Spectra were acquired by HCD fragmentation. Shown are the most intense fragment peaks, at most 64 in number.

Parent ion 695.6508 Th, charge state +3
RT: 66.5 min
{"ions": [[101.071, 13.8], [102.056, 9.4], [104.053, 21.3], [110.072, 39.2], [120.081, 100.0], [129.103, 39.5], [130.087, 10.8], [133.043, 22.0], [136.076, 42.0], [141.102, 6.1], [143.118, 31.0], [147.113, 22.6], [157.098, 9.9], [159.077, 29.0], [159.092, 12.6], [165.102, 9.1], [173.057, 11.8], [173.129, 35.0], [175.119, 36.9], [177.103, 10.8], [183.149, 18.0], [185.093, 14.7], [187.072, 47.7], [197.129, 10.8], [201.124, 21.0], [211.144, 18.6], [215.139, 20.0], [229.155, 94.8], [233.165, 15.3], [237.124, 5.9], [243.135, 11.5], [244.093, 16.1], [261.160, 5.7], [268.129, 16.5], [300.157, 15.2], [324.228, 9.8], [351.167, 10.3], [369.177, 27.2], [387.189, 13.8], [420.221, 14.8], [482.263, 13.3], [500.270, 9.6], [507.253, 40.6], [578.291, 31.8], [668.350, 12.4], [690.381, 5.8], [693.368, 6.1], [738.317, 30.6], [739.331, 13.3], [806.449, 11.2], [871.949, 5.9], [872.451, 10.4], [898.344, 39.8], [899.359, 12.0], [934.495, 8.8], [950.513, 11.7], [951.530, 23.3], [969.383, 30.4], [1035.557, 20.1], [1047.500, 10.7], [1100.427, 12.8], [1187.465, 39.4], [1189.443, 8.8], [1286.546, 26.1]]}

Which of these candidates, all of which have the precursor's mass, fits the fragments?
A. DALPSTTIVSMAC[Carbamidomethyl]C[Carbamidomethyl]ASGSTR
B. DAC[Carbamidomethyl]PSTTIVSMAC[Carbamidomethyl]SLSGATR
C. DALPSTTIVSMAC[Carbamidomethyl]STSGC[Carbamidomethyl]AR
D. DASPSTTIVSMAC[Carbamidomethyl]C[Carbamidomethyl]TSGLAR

A. Count of matched b and y ions: 12 for A, 2 for B, 9 for C and 3 for D.

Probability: 0.98
Assignments:
b2	187.07
y5	507.25
y8	898.34
y11	1187.47
y1	175.12
y6	578.29
y7	738.32
y9	969.38
a2	159.08
y12	1286.55
imm. C(cam)	133.04
imm. M	104.05
b3	300.16
y4	420.22
internal PSTT	387.19
y10	1100.43
internal PSTTI	500.27